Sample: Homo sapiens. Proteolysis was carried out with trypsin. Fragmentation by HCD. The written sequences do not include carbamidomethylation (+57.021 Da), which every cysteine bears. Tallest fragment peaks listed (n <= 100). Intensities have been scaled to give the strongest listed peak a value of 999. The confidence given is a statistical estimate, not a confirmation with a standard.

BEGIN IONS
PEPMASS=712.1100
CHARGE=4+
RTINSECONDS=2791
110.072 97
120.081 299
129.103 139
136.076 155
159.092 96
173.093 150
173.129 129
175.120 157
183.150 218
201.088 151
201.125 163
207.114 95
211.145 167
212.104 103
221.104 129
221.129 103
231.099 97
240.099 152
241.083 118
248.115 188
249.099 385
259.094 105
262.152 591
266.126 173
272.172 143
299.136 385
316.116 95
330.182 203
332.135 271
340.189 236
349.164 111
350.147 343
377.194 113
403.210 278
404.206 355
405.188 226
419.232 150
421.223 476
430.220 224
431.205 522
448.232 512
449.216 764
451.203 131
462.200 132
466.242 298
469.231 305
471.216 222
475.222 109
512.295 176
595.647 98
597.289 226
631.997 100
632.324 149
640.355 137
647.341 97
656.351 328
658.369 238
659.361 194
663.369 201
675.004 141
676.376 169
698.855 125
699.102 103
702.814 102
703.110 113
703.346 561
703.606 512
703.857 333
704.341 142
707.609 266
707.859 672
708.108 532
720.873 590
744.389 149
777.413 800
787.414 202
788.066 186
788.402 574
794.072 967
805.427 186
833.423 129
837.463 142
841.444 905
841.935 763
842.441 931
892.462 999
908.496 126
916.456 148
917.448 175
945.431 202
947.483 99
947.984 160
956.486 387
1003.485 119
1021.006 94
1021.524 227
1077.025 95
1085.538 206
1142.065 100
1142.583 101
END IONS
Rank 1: QHTVPLEEQTELESERLWQHVTR (confident, 99%)
Elemental formula: C123H193N37O41
Error: -1.6 ppm
Bonds covered: 14 of 22
Source protein: Oxysterol-binding protein-related protein 5 (OSBPL5, Q9H0X9)
Protein positions: 634-656
Observed mass: 2844.411 Da
Order not shown by the fragments: Q1-H2, T3-V4, S14-W18, H20-T22
Interpreted peaks:
m/z 110.072: imm. H
m/z 159.092: imm. W
m/z 173.129: int TV-CO
m/z 175.120: y1
m/z 183.150: int PL-CO
m/z 201.125: int TV
m/z 211.145: int PL
m/z 231.099: int TE
m/z 241.083: int EE-H2O
m/z 248.115: b2-H2O
m/z 249.099: b2-NH3
m/z 259.094: int EE
m/z 266.126: b2
m/z 330.182: b6-NH3^2
m/z 340.189: int PLE
m/z 349.164: b3-H2O
m/z 350.147: b3-NH3
m/z 403.210: b7^2
m/z 448.232: b4-H2O
m/z 449.216: b4-NH3
m/z 466.242: b4
m/z 469.231: int PLEE
m/z 512.295: y4
m/z 597.289: int PLEEQ
m/z 640.355: y5
m/z 647.341: y10-H2O^2
m/z 656.351: y10^2
m/z 658.369: b6-H2O
m/z 659.361: b6-NH3
m/z 676.376: b6
m/z 703.346: b12^2
m/z 707.609: parent-H2O^4
m/z 707.859: parent-NH3^4
m/z 708.108: parent-NH3^4 13C
m/z 720.873: y11^2
m/z 777.413: y12^2
m/z 787.414: b7-H2O
m/z 788.402: b7-NH3
m/z 794.072: y19^3
m/z 805.427: b7
m/z 833.423: y13-NH3^2
m/z 841.935: y13^2
m/z 842.441: y13^2 13C
m/z 892.462: y14^2
m/z 916.456: b8-H2O
m/z 917.448: b8-NH3
m/z 947.483: y15-H2O^2
m/z 947.984: y15-NH3^2
m/z 956.486: y15^2
m/z 1021.006: y16^2
m/z 1077.025: y17-NH3^2
m/z 1085.538: y17^2
m/z 1142.065: y18^2